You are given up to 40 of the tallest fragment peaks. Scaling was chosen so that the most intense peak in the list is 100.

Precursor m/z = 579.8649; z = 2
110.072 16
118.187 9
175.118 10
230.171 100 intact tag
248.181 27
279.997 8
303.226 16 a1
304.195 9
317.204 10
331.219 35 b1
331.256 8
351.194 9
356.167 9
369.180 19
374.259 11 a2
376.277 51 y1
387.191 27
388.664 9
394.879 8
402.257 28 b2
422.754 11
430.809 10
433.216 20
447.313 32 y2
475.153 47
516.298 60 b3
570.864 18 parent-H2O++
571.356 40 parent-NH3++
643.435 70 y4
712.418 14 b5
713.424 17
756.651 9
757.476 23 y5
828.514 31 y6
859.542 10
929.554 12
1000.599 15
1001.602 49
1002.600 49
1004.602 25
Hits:
- [TMT6plex]-TANPVAK[TMT6plex]	0.98
Modified residues: a TMT 6/10/11-plex tag on the N-terminus and a TMT 6/10/11-plex tag on K7; Molecular formula: C46[13C]8H93N11[15N]2O14; Precursor error: -1.9 ppm; Cleavages seen: 5 of 6; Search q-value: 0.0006; Source protein: Talin-2 (Tln2, Q71LX4); Protein positions: 1519-1525; Measured neutral mass: 1157.715 Da; Order taken from the database: P4-V5

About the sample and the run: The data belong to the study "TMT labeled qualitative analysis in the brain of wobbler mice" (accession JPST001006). Sample from Mus musculus. Recorded for this sample: material: brain; tmt mix: wobbler and wild type; fraction: 12. Digestion protease: trypsin. Instrument: Q Exactive.